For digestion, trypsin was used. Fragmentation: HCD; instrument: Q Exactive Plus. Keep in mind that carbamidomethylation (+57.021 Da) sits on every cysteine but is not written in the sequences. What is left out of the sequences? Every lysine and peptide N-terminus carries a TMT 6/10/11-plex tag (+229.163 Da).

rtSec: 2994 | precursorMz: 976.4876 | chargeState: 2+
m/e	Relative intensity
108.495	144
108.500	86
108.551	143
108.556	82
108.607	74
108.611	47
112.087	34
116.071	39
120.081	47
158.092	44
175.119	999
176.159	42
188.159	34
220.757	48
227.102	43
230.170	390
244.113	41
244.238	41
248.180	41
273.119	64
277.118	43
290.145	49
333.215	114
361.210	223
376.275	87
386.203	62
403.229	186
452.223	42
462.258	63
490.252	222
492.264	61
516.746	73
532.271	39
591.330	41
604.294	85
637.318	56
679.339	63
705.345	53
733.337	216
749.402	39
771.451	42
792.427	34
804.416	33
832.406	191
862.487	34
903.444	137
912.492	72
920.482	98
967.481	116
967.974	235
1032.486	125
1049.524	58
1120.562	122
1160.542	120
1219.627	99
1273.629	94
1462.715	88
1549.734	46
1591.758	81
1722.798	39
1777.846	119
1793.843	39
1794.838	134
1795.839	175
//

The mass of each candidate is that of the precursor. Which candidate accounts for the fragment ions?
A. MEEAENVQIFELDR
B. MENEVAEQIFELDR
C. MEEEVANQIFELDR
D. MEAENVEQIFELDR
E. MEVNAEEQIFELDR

B fits best. Per candidate, the matched b and y ions number 16 for A, 23 for B, 16 for C, 18 for D and 18 for E.

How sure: 0.99
Peak assignments: 175.119 (y1) | 290.145 (y2) | 403.229 (y3) | 532.271 (y4) | 679.339 (y5) | 792.427 (y6) | 920.482 (y7) | 1049.524 (y8) | 1120.562 (y9) | 1219.627 (y10) | 1462.715 (y12) | 1591.758 (y13) | 361.210 (b1) | 490.252 (b2) | 604.294 (b3) | 733.337 (b4) | 832.406 (b5) | 903.444 (b6) | 1032.486 (b7) | 1160.542 (b8) | 1273.629 (b9) | 1549.734 (b11) | 1777.846 (b13) | 158.092 (y1-NH3) | 273.119 (y2-NH3) | 386.203 (y3-NH3) | 333.215 (a1) | 462.258 (a2) | 705.345 (a4) | 804.416 (a5) | 967.481 (parent-H2O^2) | 967.974 (parent-NH3^2) | 277.118 (internal FE) | 112.087 (immonium R-NH3) | 120.081 (immonium F) | 230.170 (intact tag)